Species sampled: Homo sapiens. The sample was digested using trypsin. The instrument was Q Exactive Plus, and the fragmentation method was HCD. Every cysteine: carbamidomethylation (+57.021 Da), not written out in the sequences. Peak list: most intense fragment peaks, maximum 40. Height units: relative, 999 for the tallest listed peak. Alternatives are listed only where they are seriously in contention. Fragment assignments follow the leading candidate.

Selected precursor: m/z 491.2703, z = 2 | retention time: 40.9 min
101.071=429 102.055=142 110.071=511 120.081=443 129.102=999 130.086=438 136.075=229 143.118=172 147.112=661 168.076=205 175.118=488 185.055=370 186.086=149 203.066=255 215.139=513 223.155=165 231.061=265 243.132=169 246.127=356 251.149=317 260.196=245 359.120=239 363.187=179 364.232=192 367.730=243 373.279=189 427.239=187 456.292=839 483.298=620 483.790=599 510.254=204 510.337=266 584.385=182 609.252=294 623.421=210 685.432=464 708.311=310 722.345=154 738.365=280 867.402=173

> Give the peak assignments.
[(101.071, "imm. Q"), (110.071, "imm. H"), (129.102, "y1-18"), (130.086, "y1-17"), (147.112, "y1"), (203.066, "a2"), (231.061, "b2"), (260.196, "y2"), (359.120, "b3"), (364.232, "IHI internal"), (367.730, "y6-17^2+"), (373.279, "y3"), (510.337, "y4"), (623.421, "y5"), (722.345, "b6")]

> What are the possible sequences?
DDQIHILK 99%